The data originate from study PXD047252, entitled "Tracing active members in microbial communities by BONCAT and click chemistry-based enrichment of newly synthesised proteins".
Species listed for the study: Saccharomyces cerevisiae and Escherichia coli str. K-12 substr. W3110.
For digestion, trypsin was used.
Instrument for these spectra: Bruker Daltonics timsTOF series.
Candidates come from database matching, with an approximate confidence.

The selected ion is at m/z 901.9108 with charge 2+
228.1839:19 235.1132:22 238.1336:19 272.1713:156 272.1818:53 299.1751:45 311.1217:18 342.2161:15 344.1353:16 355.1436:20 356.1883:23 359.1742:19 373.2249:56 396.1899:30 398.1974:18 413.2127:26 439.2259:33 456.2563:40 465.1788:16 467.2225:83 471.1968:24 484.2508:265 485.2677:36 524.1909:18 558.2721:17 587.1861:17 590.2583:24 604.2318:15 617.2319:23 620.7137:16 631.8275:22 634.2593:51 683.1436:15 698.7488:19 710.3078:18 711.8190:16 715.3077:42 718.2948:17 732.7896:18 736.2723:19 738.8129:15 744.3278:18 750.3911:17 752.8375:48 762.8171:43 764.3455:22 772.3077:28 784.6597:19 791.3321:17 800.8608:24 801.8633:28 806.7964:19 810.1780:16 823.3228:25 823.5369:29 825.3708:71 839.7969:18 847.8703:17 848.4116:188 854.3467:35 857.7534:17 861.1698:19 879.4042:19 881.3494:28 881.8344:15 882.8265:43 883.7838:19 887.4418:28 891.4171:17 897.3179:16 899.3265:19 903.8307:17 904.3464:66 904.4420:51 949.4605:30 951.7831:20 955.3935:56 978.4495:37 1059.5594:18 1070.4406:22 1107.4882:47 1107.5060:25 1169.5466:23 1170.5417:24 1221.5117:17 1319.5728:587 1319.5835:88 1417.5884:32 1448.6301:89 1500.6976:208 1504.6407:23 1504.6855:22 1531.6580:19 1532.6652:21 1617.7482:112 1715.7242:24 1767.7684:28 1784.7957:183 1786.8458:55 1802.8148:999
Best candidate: ANLGQPDEEDYDAIPR (confidence 0.70)
Precursor neutral mass: 1801.807 Da
Peak identities:
y2	272.17
b3	299.18
b4	356.19
int(NLGQ)	413.21
a5	456.26
b5-NH3	467.22
b5	484.25
y12-H2O(2+)	715.31
y13-NH3(2+)	744.33
y13(2+)	752.84
y14-NH3(2+)	800.86
b8	825.37
y8	978.45
y9	1107.49
y11	1319.57
y13	1504.64
b14	1531.66
b14+i	1532.67
y14	1617.75
parent	1802.81